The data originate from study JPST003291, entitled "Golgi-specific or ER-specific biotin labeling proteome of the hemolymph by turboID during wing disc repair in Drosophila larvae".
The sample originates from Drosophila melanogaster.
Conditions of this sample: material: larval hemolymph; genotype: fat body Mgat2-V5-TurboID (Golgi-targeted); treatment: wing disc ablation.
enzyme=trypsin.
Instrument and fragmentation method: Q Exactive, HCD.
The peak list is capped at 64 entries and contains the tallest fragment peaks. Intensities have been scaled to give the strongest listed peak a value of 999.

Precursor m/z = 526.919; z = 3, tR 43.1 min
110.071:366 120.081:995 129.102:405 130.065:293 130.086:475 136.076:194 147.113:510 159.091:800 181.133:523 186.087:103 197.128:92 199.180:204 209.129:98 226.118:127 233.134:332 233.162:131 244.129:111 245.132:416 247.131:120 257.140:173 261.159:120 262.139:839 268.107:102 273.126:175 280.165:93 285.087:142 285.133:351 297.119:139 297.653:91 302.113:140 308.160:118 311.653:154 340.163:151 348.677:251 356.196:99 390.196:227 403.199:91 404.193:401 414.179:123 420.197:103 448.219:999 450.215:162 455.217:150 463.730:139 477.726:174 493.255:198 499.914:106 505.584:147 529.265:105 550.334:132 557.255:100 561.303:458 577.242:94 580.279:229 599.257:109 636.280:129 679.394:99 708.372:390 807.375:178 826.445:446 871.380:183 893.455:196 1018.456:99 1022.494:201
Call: [+26.0157]-M[+15.9949]VFHEGQFLWDK [fairly high, 85%]
Modified residues: an acetaldehyde adduct on the N-terminus and oxidation on M1 | Backbone bonds with an ion: 9 of 11 | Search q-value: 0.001 | Protein's organism: Drosophila melanogaster | Residues whose order the peaks leave open: M1-V2, G6-Q7
Peak annotations: 110.071: imm. H, 120.081: imm. F, 129.102: y1-H2O, 130.086: y1-NH3, 147.113: y1, 159.091: imm. W, 186.087: internal GQ, 209.129: b2-CH4SO, 244.129: y2-H2O, 245.132: a2, 257.140: internal FH-CO, 261.159: internal FL, 262.139: y2, 273.126: b2, 285.133: internal FH, 302.113: internal WD, 356.196: b3-CH4SO, 414.179: internal FHE, 420.197: b3, 448.219: y3, 493.255: b4-CH4SO, 505.584: p-CH4SO^3+, 557.255: b4, 561.303: y4, 580.279: y9^2+, 708.372: y5, 807.375: b7-CH4SO, 871.380: b7, 893.455: y7, 1018.456: b8, 1022.494: y8